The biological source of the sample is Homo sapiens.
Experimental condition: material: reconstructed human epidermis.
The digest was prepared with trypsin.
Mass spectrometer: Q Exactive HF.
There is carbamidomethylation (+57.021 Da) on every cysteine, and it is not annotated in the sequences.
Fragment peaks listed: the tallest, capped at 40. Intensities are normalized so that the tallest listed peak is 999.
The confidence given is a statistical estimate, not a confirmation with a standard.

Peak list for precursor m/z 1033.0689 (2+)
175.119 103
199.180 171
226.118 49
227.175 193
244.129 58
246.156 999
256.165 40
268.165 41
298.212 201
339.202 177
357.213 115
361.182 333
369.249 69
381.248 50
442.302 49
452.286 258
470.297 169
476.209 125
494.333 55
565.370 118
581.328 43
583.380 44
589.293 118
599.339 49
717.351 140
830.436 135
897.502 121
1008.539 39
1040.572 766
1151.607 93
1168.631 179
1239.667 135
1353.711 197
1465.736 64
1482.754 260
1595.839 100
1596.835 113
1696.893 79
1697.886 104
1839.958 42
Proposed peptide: IIAATIENAQPILQIDN(+0.98)AR (confident, 99%)
Error: +0.8 ppm
Intensity explained: 95%
From protein: Keratin, type I cytoskeletal 16 (KRT16, P08779)
Location: 178-196
Observed mass: 2064.123 Da
Residues whose order the peaks leave open: P11-I12
Peak identities: y(1) = 175.119; y(2) = 246.156; y(3) = 361.182; y(4) = 476.209; y(5) = 589.293; y(6) = 717.351; y(7) = 830.436; y(9) = 1040.572; y(10) = 1168.631; y(11) = 1239.667; y(12) = 1353.711; y(13) = 1482.754; y(14) = 1595.839; y(15) = 1696.893; b(2) = 227.175; b(3) = 298.212; b(4) = 369.249; b(5) = 470.297; b(6) = 583.380; b(9) = 897.502; y(10)-NH3 = 1151.607; y(13)-NH3 = 1465.736; b(5)-H2O = 452.286; b(6)-H2O = 565.370; b(10)-NH3 = 1008.539; a(2) = 199.180; a(5) = 442.302; internal-QP = 226.118; internal-AAT = 244.129; internal-IAA = 256.165; internal-QPI = 339.202; internal-IAAT = 357.213; y(14) isotope = 1596.835; y(15) isotope = 1697.886